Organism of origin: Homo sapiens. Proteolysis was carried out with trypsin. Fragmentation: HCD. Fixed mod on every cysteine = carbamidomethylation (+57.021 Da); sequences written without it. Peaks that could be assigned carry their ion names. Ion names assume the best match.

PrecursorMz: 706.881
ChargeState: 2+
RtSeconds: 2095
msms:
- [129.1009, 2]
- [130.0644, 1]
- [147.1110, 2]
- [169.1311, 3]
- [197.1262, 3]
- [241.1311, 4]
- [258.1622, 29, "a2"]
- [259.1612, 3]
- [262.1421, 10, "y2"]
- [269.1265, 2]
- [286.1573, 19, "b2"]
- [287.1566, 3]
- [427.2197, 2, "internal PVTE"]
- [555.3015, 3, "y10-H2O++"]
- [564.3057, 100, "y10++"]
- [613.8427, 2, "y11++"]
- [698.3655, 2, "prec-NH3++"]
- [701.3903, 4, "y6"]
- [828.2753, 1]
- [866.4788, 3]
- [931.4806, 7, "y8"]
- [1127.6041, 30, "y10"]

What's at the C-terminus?
Lysine [K].

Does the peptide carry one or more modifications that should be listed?
No modifications to list.

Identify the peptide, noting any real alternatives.
WVPVTEPKVDDK [firm, 99%]

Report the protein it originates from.
B-cell CLL/lymphoma 7 protein family member A (BCL7A, Q4VC05), residues 48 to 59.

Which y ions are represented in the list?
y2, y6, y8, y10 and y11.

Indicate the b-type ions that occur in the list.
b2.

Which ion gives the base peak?
m/z 564.3057 is identified as y10++, representing the last 10 residues (PVTEPKVDDK), charge 2+.